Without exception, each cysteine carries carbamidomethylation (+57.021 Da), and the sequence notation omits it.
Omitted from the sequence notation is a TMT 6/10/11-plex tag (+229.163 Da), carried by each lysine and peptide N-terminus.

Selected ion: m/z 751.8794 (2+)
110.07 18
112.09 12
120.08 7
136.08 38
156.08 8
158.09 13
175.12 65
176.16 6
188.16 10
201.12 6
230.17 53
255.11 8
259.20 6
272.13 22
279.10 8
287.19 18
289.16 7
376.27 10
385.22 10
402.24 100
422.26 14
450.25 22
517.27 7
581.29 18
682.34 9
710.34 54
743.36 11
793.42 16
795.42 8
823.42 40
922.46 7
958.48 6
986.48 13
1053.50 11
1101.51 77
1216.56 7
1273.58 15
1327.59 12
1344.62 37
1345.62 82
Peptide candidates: {"GYMELYDLNR": "99%"}
PTMs: only the fixed ones
Calculated mass: 1501.7438 Da
Mass error: +0.3 ppm
Source protein: Bardet-Biedl syndrome 2 protein homolog (NEMVEDRAFT_v1g235159, A7S9V7)
Protein positions: 625-634
Organism: Nematostella vectensis
Neutral mass: 1501.744 Da
Residues the ladder does not order: none
Ions assigned:
ion	m/z
R-17 immonium	112.09
Y immonium	136.08
y1-17	158.09
y1	175.12
tag ion	230.17
a1	259.20
y2-17	272.13
internal-YD	279.10
b1	287.19
y2	289.16
y3-17	385.22
y3	402.24
a2	422.26
b2	450.25
y4	517.27
b3	581.29
a4	682.34
b4	710.34
prec-17^2	743.36
y6	793.42
a5	795.42
b5	823.42
y7	922.46
a6	958.48
b6	986.48
y8	1053.50
b7	1101.51
y9	1216.56

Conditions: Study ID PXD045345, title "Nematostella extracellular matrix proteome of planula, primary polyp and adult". The analysed material came from Nematostella vectensis. Sample conditions: material: decellularized mesoglea (extracellular matrix). Enzyme used for proteolysis: trypsin. The data come from Q Exactive.